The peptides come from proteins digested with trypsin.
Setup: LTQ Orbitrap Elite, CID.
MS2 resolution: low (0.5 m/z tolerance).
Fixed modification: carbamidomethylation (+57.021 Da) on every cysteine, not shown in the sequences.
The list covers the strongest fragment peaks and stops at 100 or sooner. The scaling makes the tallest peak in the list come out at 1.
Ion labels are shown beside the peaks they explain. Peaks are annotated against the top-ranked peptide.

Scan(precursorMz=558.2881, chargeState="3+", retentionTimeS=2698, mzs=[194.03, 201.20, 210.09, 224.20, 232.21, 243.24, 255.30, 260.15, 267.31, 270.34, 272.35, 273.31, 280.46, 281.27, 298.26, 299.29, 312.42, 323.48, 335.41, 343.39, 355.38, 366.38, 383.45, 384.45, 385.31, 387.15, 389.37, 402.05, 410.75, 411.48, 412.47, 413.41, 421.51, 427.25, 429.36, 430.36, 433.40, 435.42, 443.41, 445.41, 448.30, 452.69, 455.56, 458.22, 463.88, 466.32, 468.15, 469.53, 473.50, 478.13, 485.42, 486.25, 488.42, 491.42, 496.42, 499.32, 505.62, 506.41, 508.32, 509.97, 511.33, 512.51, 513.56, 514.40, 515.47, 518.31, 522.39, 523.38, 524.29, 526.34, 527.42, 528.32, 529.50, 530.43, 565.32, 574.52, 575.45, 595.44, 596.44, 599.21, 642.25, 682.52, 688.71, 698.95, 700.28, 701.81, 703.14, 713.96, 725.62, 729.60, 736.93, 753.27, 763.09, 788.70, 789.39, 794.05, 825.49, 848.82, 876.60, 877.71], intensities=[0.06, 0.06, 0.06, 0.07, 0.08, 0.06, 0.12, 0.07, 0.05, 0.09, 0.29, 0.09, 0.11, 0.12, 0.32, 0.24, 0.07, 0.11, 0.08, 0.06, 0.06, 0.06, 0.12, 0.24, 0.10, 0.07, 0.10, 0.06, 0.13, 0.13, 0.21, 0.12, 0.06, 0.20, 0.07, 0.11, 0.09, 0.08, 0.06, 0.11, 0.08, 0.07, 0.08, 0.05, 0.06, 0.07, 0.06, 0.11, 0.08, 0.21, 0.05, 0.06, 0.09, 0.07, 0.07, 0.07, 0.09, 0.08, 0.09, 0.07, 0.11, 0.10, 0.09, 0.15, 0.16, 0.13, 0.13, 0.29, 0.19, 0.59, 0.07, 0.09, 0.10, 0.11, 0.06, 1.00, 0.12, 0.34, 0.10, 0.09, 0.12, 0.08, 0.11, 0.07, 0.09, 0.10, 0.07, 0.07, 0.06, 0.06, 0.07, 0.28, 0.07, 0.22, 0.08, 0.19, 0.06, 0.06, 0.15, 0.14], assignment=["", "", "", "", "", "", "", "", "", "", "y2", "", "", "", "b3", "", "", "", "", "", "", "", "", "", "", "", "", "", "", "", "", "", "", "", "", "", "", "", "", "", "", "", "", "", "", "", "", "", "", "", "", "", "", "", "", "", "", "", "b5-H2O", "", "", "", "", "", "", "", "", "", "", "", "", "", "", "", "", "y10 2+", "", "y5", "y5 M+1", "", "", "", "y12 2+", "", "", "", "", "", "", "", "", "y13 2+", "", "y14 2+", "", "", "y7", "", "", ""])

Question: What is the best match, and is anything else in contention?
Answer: PAELDPPKTEPPEPR
Chance of being right: 98%

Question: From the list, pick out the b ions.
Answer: b3.

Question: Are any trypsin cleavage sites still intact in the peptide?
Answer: The sequence shows 1: after K8.

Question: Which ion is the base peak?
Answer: mz=574.52; ion=y10 2+; description=the last 10 residues (PPKTEPPEPR), charge 2+

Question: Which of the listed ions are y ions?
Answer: y2, y5, y7, y10, y12, y13 and y14.